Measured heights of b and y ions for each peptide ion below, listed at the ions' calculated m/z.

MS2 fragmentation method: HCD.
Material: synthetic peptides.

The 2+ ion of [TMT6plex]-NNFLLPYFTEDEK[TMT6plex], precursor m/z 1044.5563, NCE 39
1. 344.213  0.28 b1
2. 376.276  0.36 y1
3. 458.256  0.51 b2
4. 505.318  0.59 y2
5. 605.324  0.99 b3
6. 620.345  0.18 y3
7. 718.409  1.00 b4
8. 749.388  0.10 y4
9. 831.493  0.51 b5
10. 850.436  0.12 y5
11. 928.545  0.01 b6
12. 997.504  0.10 y6
13. 1091.609  0.03 b7
14. 1160.567  0.04 y7
15. 1238.677  0.01 b8
16. 1257.620  0.47 y8
17. 1370.704  0.08 y9
18. 1483.788  0.03 y10
19. 1583.794  0.01 b11

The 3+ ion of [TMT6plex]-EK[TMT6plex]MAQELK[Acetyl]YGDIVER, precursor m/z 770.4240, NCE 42
1. 175.119  1.00 y1
2. 304.162  0.14 y2
3. 358.739  0.19 b2++
4. 359.213  0.23 b1
5. 403.230  0.14 y3
6. 424.259  0.28 b3++
7. 459.778  0.33 b4++
8. 516.314  1.00 y4
9. 523.807  0.60 b5++
10. 588.328  0.85 b6++
11. 644.870  0.29 b7++
12. 688.362  0.27 y6
13. 716.471  0.13 b2
14. 729.923  0.18 b8++
15. 811.455  0.02 b9++
16. 847.511  0.11 b3
17. 851.426  0.29 y7
18. 897.479  0.06 b11++
19. 918.548  0.08 b4
20. 1021.531  0.20 y8
21. 1046.607  0.10 b5
22. 1134.615  0.12 y9
23. 1175.649  0.11 b6
24. 1263.658  0.05 y10
25. 1288.734  0.05 b7
26. 1462.754  0.04 y12
27. 1593.794  0.03 y13

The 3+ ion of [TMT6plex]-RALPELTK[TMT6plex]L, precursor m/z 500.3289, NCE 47
1. 132.102  0.25 y1
2. 193.639  1.00 b1++
3. 229.158  0.52 b2++
4. 285.700  0.29 b3++
5. 334.226  0.36 b4++
6. 386.271  0.62 b1
7. 398.748  0.98 b5++
8. 455.290  0.12 b6++
9. 457.308  0.31 b2
10. 465.297  0.01 y6++
11. 489.360  0.66 y2
12. 505.813  0.05 b7++
13. 570.393  0.33 b3
14. 590.407  0.78 y3
15. 684.442  0.46 b8++
16. 703.492  0.24 y4
17. 796.488  0.47 b5
18. 832.534  0.10 y5
19. 909.572  0.05 b6
20. 929.587  0.07 y6
21. 1010.620  0.06 b7

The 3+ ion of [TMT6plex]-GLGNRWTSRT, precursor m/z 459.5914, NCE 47
1. 120.066  0.12 y1
2. 276.167  0.06 y2
3. 287.192  1.00 b1
4. 363.199  0.87 y3
5. 364.224  0.26 b5++
6. 400.276  0.80 b2
7. 457.297  0.75 b3
8. 464.246  0.54 y4
9. 507.788  0.04 b7++
10. 551.304  0.12 b8++
11. 571.340  0.56 b4
12. 650.326  0.27 y5

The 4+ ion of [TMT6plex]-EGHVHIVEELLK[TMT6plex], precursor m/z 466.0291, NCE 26
1. 245.184  0.08 y2++
2. 376.276  0.64 y1
3. 377.543  0.03 b8+++
4. 395.214  0.14 b5++
5. 420.558  0.06 b9+++
6. 451.756  0.16 b6++
7. 489.360  0.41 y2
8. 501.290  0.13 b7++
9. 565.811  0.23 b8++
10. 602.444  0.03 y3
11. 630.333  1.00 b9++
12. 652.362  0.03 b4
13. 686.875  0.24 b10++
14. 789.421  0.02 b5
15. 902.505  0.02 b6

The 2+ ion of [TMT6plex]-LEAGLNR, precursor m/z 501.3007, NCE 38
1. 175.119  1.00 y1
2. 289.162  0.08 y2
3. 343.254  0.37 b1
4. 402.246  0.03 y3
5. 459.267  0.10 y4
6. 472.297  0.47 b2
7. 530.305  0.52 y5
8. 543.334  0.23 b3
9. 600.355  0.99 b4
10. 659.347  0.26 y6
11. 713.440  0.30 b5
12. 827.482  0.23 b6

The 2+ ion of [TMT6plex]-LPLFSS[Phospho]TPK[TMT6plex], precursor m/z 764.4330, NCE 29
1. 343.254  1.00 b1
2. 376.276  0.07 y1
3. 440.307  0.02 b2
4. 473.328  0.34 y2
5. 553.391  0.09 b3
6. 574.376  0.17 y3
7. 593.310  0.10 y8++
8. 700.460  0.20 b4
9. 741.375  0.01 y4
10. 787.492  0.03 b5
11. 828.407  0.02 y5
12. 975.475  0.02 y6
13. 1185.612  0.12 y8

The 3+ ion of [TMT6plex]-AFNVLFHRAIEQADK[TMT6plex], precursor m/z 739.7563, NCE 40
1. 301.207  0.30 b1
2. 376.276  1.00 y1
3. 448.276  0.14 b2
4. 491.303  0.11 y2
5. 529.803  0.02 b7++
6. 562.319  0.39 b3
7. 580.335  0.05 y8++
8. 607.853  0.08 b8++
9. 643.372  0.02 b9++
10. 648.865  0.04 y9++
11. 661.387  0.33 b4
12. 690.398  0.14 y4
13. 699.914  0.03 b10++
14. 722.399  0.05 y10++
15. 764.435  0.10 b11++
16. 774.471  0.33 b5
17. 778.941  0.04 y11++
18. 819.441  0.17 y5
19. 828.475  0.09 y12++
20. 863.983  0.03 b13++
21. 885.497  0.09 y13++
22. 921.540  0.34 b6
23. 932.525  0.07 y6
24. 959.031  0.06 y14++
25. 1003.562  0.18 y7
26. 1058.599  0.07 b7

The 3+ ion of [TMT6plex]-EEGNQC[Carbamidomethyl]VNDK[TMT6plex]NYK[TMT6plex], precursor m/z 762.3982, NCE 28
1. 359.213  0.36 b1
2. 376.276  0.39 y1
3. 488.255  0.27 b2
4. 505.824  1.00 y4++
5. 539.339  0.21 y2
6. 545.277  0.12 b3
7. 563.337  0.09 y5++
8. 620.359  0.15 y6++
9. 653.382  0.24 y3
10. 659.320  0.18 b4
11. 669.893  0.06 y7++
12. 749.908  0.09 y8++
13. 787.378  0.18 b5
14. 813.937  0.09 y9++
15. 816.906  0.12 b10++
16. 870.959  0.06 y10++
17. 873.928  0.15 b11++
18. 899.470  0.18 y11++
19. 947.409  0.18 b6
20. 955.459  0.18 b12++
21. 963.991  0.18 y12++
22. 1010.640  0.12 y4
23. 1046.477  0.15 b7
24. 1125.667  0.03 y5
25. 1160.520  0.09 b8
26. 1239.710  0.12 y6
27. 1275.547  0.48 b9
28. 1338.778  0.06 y7